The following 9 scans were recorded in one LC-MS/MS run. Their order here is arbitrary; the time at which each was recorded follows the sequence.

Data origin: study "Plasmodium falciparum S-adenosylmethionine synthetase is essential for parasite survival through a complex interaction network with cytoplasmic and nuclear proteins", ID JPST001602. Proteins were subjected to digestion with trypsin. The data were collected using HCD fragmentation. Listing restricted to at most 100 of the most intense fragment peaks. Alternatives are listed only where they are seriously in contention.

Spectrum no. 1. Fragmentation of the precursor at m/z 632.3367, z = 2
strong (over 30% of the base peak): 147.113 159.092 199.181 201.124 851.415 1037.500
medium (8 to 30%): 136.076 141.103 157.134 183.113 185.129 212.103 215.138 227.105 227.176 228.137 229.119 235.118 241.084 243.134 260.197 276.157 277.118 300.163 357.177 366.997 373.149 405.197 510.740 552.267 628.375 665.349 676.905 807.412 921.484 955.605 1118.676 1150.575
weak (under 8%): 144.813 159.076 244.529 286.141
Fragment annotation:
147.113  y1 +K
276.157  y2 +E
405.197  y3 +E
552.267  y4 +F
665.349  y5 +L
851.415  y7 +GE
1037.500  y8 +W
1150.575  y9 +L
227.176  b2 +LL
510.740  y8-NH3^2+
199.181  a2
215.138  internal EL-CO
243.134  internal EL
277.118  internal FE
373.149  internal WGE
159.092  immonium W
Candidate peptides:
1. LLWGELFEEK, 99%
Eluted at 39.5 min

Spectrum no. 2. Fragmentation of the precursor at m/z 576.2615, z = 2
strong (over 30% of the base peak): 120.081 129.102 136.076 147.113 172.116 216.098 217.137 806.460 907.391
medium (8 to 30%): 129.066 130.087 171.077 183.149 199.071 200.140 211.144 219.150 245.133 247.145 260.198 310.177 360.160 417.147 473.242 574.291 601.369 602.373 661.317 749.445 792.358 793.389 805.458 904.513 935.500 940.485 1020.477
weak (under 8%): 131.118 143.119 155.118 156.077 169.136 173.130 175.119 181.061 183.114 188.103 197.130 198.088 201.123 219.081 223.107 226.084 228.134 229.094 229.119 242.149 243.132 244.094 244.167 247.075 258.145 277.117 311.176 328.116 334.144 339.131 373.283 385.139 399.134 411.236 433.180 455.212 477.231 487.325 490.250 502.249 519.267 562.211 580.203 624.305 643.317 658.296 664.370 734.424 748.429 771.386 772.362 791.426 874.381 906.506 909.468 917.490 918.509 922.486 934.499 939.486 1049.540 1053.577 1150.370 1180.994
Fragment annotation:
147.113  y1 +K
310.177  y2 +Y
473.242  y3 +Y
574.291  y4 +T
661.317  y5 +S
792.358  y6 +M
907.391  y7 +D
1020.477  y8 +L
245.133  b2 +ML
360.160  b3 +D
129.102  y1-H2O
130.087  y1-NH3
643.317  y5-H2O
217.137  a2
136.076  immonium Y
Candidate peptides:
1. MLDMSTYYK, 99%
Probably co-isolated: TNEGFNNILK (2+, m/z 575.30): b2 216.098, y2 260.198, y3 373.283, y4 487.325, y5 601.369, y7 805.458, y8 934.499
Eluted at 27.0 min

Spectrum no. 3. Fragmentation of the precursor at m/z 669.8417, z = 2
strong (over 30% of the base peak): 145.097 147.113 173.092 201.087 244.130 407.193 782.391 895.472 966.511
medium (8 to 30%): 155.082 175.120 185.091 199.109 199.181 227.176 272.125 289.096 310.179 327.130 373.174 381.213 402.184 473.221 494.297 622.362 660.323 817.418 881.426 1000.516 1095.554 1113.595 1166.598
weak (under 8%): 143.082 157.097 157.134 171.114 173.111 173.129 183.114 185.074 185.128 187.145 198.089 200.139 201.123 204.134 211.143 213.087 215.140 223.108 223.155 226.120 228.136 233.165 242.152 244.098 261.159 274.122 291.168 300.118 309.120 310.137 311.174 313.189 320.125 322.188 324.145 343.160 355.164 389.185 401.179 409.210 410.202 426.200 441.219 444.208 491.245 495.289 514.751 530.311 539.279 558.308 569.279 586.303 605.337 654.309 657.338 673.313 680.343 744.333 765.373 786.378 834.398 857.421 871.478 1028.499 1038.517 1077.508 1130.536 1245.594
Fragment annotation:
147.113  y1 +K
310.179  y2 +Y
381.213  y3 +A
494.297  y4 +L
622.362  y5 +Q
782.391  y6 +C(cam)
895.472  y7 +L
966.511  y8 +A
1095.554  y9 +E
1166.598  y10 +A
173.092  b2 +TA
244.130  b3 +A
373.174  b4 +E
444.208  b5 +A
605.337  y5-NH3
765.373  y6-NH3
155.082  b2-H2O
226.120  b3-H2O
355.164  b4-H2O
426.200  b5-H2O
539.279  b6-H2O
145.097  a2
143.082  internal AA
157.134  internal AL-CO
185.128  internal AL
201.087  internal AE
242.152  internal QL
272.125  internal AAE
274.122  internal LC(cam)
289.096  internal C(cam)Q
313.189  internal QLA
343.160  internal AAEA
402.184  internal LC(cam)Q
473.221  internal ALC(cam)Q
Candidate peptides:
1. TAAEALC(cam)QLAYK, 99%
Eluted at 27.5 min

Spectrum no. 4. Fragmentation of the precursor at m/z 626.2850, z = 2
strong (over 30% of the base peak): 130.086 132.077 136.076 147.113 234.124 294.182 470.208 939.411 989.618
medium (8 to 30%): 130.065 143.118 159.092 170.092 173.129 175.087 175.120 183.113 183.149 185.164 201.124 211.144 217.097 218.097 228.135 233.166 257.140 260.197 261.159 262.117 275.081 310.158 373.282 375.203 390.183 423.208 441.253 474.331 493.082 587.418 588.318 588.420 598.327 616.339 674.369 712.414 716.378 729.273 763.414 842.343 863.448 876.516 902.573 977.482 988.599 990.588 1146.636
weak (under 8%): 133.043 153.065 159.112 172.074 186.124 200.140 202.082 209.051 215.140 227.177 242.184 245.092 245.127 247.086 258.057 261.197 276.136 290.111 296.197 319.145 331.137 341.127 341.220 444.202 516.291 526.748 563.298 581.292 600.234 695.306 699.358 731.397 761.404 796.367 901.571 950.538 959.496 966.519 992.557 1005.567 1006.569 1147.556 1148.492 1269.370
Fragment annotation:
147.113  y1 +K
294.182  y2 +F
441.253  y3 +F
588.318  y4 +F
716.378  y5 +Q
863.448  y6 +F
977.482  y7 +N
275.081  b2 +NC(cam)
130.086  y1-NH3
699.358  y5-NH3
258.057  b2-NH3
247.086  a2
133.043  immonium C(cam)
Candidate peptides:
1. NC(cam)NFQFFFK, 99%
Probably co-isolated: NFSSNIITIIK (2+, m/z 625.36): y2 260.197, b2 262.117, y3 373.282, y4 474.331, y8 901.571, y9 988.599
Eluted at 35.5 min

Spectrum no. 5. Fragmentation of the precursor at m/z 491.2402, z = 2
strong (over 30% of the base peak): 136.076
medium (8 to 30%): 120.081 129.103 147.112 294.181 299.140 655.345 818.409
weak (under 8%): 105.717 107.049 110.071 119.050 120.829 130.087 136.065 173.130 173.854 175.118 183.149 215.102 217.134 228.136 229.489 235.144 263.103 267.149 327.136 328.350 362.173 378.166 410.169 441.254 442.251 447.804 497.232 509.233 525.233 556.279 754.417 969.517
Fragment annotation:
147.112  y1 +K
294.181  y2 +F
441.254  y3 +F
556.279  y4 +D
655.345  y5 +V
818.409  y6 +Y
327.136  b2 +YY
129.103  y1-H2O
130.087  y1-NH3
299.140  a2
215.102  internal VD
263.103  internal DF
362.173  internal VDF
378.166  internal YVD
410.169  internal DFF
525.233  internal YVDF
120.081  immonium F
136.076  immonium Y
Candidate peptides:
1. YYVDFFK, 99%
Eluted at 32.9 min

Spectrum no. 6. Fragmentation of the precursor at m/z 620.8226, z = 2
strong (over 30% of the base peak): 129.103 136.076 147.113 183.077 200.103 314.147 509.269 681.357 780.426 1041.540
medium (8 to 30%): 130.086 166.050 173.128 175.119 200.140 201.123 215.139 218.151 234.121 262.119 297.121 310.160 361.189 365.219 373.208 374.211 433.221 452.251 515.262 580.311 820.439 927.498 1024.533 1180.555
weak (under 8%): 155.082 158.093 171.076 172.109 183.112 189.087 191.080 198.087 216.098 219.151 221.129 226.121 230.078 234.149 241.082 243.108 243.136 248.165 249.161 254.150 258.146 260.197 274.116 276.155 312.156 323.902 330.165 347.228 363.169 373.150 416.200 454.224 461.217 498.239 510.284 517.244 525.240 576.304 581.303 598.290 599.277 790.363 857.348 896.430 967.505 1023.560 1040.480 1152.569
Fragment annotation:
147.113  y1 +K
218.151  y2 +A
365.219  y3 +F
452.251  y4 +S
509.269  y5 +G
580.311  y6 +A
681.357  y7 +T
780.426  y8 +V
927.498  y9 +F
1041.540  y10 +N
200.103  b2 +AQ
314.147  b3 +N
461.217  b4 +F
129.103  y1-H2O
130.086  y1-NH3
200.140  y2-H2O
201.123  y2-NH3
1152.569  y11-NH3
183.077  b2-NH3
297.121  b3-NH3
172.109  a2
433.221  a4
198.087  internal AGS-H2O
216.098  internal AGS
243.108  internal QN
262.119  internal NF
361.189  internal NFV
363.169  internal AGSF
Candidate peptides:
1. AQNFVTAGSFAK, 99%
Eluted at 25.2 min

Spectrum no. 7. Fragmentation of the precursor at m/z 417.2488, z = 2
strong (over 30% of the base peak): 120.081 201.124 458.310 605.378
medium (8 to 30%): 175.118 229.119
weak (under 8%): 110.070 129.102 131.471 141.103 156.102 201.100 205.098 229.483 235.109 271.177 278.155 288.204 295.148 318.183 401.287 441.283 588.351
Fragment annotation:
175.118  y1 +R
288.204  y2 +I
401.287  y3 +I
458.310  y4 +G
605.378  y5 +F
229.119  b2 +DI
271.177  y2-NH3
441.283  y4-NH3
588.351  y5-NH3
201.124  a2
205.098  internal FG
318.183  internal IFG
120.081  immonium F
Candidate peptides:
1. DIFGIIR, 99%
Eluted at 36.2 min

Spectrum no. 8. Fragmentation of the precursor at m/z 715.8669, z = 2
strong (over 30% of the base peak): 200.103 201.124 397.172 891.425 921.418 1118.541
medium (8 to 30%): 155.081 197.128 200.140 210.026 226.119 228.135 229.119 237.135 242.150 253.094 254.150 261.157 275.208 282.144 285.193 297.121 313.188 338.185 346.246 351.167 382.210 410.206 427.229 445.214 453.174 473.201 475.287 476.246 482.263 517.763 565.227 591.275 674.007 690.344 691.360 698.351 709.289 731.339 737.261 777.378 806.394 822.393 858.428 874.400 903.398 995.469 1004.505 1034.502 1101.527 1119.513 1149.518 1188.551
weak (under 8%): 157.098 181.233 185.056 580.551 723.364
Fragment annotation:
261.157  y2 +NK
476.246  y4 +NT
591.275  y5 +D
690.344  y6 +V
777.378  y7 +S
891.425  y8 +N
1004.505  y9 +I
1118.541  y10 +N
200.103  b3 +AGA
313.188  b4 +L
427.229  b5 +N
874.400  y8-NH3
1101.527  y10-NH3
410.206  b5-NH3
285.193  a4
242.150  internal GAL
Candidate peptides:
1. AGALNINSVDNTNK, 99%
Eluted at 22.2 min

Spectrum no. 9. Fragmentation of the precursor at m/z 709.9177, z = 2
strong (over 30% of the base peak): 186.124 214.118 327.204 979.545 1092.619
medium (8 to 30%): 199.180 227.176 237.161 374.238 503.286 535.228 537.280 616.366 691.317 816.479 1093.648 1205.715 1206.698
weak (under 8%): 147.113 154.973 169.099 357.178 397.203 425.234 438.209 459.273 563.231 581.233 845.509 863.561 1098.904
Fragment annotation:
147.113  y1 +K
374.238  y3 +NI
503.286  y4 +E
616.366  y5 +L
816.479  y7 +SI
979.545  y8 +Y
1092.619  y9 +L
1205.715  y10 +I
214.118  b2 +NV
327.204  b3 +I
186.124  a2
199.180  internal IL-CO
227.176  internal IL
357.178  internal LEN
Candidate peptides:
1. NVILYSILENIK, 99%
Eluted at 44.4 min